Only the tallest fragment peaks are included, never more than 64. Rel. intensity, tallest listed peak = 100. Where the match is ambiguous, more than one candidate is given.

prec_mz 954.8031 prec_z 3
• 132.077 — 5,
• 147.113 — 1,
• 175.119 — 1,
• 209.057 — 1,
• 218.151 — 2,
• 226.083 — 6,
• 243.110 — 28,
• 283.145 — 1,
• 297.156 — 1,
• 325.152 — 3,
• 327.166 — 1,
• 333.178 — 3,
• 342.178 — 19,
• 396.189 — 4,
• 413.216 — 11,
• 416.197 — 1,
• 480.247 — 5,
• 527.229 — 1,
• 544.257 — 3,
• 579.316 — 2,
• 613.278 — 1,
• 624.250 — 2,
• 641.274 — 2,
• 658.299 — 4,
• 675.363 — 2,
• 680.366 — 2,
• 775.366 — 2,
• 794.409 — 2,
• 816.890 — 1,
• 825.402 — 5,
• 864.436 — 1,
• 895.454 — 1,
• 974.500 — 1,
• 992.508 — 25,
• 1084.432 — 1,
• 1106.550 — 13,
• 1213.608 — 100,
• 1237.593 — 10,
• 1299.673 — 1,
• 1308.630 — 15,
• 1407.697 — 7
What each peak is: y1+ = 147.113 | y2+ = 218.151 | y3+ = 333.178 | y4+ = 480.247 | y5+ = 579.316 | y6+ = 680.366 | y7+ = 794.409 | y8+ = 895.454 | y9+ = 992.508 | y10+ = 1106.550 | y11+ = 1237.593 | y12+ = 1308.630 | y13+ = 1407.697 | y15++ = 825.402 | y9-H2O+ = 974.500 | y15-NH3++ = 816.890 | int NQ = 243.110 | int NQV = 342.178 | int NQVA = 413.216 | int VAMN = 416.197
Peptide call: (+43.01)-DTERLIGDAAKNQVAMNPTNTVFDAK - 90%
PTMs: carbamylation on the N-terminus | Intensity explained: 52% | Protein: Heat shock cognate 71 kDa protein (HSPA8, P11142) | Position in protein: 46-71 | Taxon: Homo sapiens | Observed mass: 2861.387 Da | Order taken from the database: D1-K11, N12-Q13

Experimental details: The sample is from Homo sapiens. Fragment ions were generated by HCD.